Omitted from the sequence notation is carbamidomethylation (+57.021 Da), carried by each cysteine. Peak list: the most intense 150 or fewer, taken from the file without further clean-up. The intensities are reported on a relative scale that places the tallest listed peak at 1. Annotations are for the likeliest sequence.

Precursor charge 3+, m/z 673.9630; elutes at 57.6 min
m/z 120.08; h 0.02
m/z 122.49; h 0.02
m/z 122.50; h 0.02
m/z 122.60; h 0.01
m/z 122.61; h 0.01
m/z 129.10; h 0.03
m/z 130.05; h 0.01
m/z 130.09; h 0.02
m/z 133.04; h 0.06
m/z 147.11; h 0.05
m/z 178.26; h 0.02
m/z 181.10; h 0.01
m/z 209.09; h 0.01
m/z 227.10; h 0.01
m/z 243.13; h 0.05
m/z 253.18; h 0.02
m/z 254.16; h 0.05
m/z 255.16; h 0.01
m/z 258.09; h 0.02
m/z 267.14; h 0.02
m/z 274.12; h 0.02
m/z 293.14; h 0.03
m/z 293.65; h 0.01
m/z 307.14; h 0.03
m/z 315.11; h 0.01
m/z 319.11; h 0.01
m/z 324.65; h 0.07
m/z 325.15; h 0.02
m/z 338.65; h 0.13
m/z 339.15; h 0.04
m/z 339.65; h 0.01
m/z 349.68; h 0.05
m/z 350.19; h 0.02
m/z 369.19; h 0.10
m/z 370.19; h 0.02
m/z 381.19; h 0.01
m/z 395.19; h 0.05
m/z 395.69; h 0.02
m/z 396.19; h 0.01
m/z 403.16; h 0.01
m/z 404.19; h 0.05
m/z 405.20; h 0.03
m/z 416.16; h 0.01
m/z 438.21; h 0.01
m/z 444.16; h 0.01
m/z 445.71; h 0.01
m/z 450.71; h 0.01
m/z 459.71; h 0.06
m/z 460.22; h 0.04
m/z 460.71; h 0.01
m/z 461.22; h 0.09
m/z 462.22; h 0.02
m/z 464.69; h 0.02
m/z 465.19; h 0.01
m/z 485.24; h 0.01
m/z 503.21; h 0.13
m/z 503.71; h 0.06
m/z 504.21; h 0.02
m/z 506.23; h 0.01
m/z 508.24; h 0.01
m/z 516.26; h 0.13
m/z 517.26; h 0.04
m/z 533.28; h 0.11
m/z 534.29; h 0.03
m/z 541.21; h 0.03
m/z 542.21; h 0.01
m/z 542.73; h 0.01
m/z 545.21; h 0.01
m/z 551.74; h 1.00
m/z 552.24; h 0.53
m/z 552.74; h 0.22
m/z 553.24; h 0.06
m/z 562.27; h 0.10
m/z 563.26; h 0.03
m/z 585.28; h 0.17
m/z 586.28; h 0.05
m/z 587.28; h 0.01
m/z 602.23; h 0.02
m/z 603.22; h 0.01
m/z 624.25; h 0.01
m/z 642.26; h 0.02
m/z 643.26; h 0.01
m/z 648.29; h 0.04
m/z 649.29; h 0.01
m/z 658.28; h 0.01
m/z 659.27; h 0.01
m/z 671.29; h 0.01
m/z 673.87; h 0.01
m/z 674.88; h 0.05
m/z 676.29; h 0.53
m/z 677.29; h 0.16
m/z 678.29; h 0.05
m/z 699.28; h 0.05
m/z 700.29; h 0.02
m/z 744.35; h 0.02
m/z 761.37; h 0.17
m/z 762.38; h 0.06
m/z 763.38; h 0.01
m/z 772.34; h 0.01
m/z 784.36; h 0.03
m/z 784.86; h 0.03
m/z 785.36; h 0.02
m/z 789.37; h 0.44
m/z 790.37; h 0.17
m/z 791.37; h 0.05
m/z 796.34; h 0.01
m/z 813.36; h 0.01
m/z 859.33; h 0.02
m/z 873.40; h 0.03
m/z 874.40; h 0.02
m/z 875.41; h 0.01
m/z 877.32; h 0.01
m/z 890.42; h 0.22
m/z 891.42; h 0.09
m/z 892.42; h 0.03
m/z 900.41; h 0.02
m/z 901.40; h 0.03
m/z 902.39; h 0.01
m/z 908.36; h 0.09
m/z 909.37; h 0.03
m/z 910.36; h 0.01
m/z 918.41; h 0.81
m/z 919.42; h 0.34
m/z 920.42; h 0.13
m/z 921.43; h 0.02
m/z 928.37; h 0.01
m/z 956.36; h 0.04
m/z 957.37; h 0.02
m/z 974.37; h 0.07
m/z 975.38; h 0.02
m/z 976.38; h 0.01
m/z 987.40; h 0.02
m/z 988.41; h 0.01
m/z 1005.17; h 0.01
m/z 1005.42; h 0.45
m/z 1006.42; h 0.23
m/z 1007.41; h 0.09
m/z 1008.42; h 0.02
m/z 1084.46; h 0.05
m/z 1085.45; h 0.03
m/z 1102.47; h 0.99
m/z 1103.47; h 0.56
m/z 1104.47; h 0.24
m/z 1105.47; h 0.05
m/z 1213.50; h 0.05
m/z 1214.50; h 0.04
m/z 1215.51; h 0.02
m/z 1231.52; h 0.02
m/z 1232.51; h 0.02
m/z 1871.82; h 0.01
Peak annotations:
| m/z | ion |
|---|---|
| 147.11 | y(1) +K |
| 307.14 | y(2) +C |
| 404.19 | y(6)²⁺ |
| 1084.46 | b(9) |
| 542.73 | b(9)²⁺ |
| 1213.50 | b(10) +E |
| 129.10 | y(1)-H2O |
| 130.09 | y(1)-NH3 |
| 789.37 | y(6)-H2O |
| 395.19 | y(6)-H2O²⁺ |
| 918.41 | y(7)-H2O |
| 459.71 | y(7)-H2O²⁺ |
| 928.37 | b(15)-H2O²⁺ |
| 133.04 | C(cam) immonium |
| 395.69 | y(6)-H2O²⁺ iso1 |
| 396.19 | y(6)-H2O²⁺ iso2 |
| 460.22 | y(7)-H2O²⁺ iso1 |
| 460.71 | y(7)-H2O²⁺ iso2 |
| 790.37 | y(6)-H2O iso1 |
| 791.37 | y(6)-H2O iso2 |
| 919.42 | y(7)-H2O iso1 |
| 920.42 | y(7)-H2O iso2 |
| 921.43 | y(7)-H2O iso3 |
| 1214.50 | b(10) iso1 |
| 1215.51 | b(10) iso2 |
Peptide candidates:
- GLM(ox)CPDHKEEVTHYCK | 0.85
Mods: oxidation on M3
Formula: C84H130N24O28S3
Monoisotopic mass: 2018.8649 Da
Precursor error: +1.1 ppm
Cleavages seen: 4 of 15
Precursor neutral mass: 2018.867 Da
Residues the ladder does not order: G1-E9, V11-Y14

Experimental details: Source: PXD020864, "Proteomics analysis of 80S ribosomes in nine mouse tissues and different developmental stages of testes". The sample analysed here came from Mus musculus. Conditions of this sample: material: brain; time: adult; extract: 80S ribosome (monosome) proteins. Proteins were digested with trypsin. Fragmentation was carried out by HCD, with Orbitrap Fusion Lumos as the instrument.